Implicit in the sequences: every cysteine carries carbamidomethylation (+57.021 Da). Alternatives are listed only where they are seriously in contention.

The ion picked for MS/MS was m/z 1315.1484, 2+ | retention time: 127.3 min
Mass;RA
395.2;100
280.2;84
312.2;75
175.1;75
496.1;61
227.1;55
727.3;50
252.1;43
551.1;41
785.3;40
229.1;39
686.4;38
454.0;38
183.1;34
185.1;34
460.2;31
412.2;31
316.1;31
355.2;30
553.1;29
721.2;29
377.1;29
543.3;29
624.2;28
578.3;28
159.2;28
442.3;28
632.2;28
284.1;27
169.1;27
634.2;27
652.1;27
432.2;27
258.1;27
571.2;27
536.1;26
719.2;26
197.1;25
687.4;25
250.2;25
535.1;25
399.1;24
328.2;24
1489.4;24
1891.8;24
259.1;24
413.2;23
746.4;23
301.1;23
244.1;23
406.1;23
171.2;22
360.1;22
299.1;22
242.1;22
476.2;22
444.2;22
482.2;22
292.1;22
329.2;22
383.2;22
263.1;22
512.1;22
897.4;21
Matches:
1. (fo)-NHDTGVSPVFAGGVEYAITPEIATR: very low, 35%
2. something unlisted: medium, 65%
Neutral mass: 2628.282 Da
Fragment ions: 175.1 [y1], 252.1 [a2], 258.1 [y2-H2O], 263.1 [b2-NH3], 280.2 [b2], 377.1 [b3-H2O], 395.2 [b3], 442.3 [y4-H2O], 460.2 [y4], 496.1 [b4], 535.1 [b5-H2O], 536.1 [b5-NH3], 553.1 [b5], 571.2 [y5-H2O], 624.2 [a6], 634.2 [b6-H2O], 652.1 [b6], 686.4 [y6], 721.2 [b7-H2O], 897.4 [y17++]

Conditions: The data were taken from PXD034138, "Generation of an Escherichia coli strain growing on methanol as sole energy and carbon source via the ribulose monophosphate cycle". The sample comes from Escherichia coli. Experimental condition: material: cells. Enzyme: trypsin. Data acquired on Orbitrap Fusion Lumos. Fragment masses are of low resolution, good to about 0.5 m/z.